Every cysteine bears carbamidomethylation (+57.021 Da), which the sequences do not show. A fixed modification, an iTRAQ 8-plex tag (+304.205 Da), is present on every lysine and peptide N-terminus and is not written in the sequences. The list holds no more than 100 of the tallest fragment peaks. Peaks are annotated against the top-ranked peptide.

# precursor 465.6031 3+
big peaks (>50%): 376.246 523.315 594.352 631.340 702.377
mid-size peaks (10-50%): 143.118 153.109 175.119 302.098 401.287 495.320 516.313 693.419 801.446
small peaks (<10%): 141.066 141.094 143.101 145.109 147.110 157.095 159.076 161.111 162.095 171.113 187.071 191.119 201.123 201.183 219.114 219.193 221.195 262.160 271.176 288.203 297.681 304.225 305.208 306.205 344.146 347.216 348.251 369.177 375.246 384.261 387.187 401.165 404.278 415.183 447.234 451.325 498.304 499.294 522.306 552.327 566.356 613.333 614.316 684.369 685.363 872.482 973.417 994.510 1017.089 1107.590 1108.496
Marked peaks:
y1 +R 175.119
y2 +L 288.203
y3 +I 401.287
y4 +D 516.313
y5 +D 631.340
y6 +A 702.377
y7 +V 801.446
y8 +A 872.482
b1 +A 376.246
b2 +F 523.315
b3 +A 594.352
b4 +V 693.419
b7 +ADD 994.510
b8 +I 1107.590
y2-NH3 271.176
y3-NH3 384.261
y4-H2O 498.304
y4-NH3 499.294
y5-H2O 613.333
y5-NH3 614.316
y6-H2O 684.369
a1 348.251
a2 495.320
a3 566.356
int AV-CO 143.118
int AD-CO 159.076
int AV 171.113
int AD 187.071
int FA-CO 191.119
int FA 219.114
int ADD 302.098
int DDI 344.146
int VADD 401.165
int ADDI 415.183
Putative peptide: AFAVADDILR
Confidence: firm
Mods: only the fixed ones
Matched intensity: 89%
Cleavages seen: 9 of 9
Source protein: Plastid division protein FtsZ (PHATRDRAFT_56243, B7GDG0)
Position in protein: 255-264
Organism: Phaeodactylum tricornutum
Precursor neutral mass: 1393.787 Da
Residues whose order the peaks leave open: none

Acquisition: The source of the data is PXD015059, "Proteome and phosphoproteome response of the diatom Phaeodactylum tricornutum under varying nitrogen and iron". The sample was obtained from Phaeodactylum tricornutum. Recorded for this sample: material: cells. Digestion of the proteins employed trypsin. The instrument was LTQ Orbitrap Velos.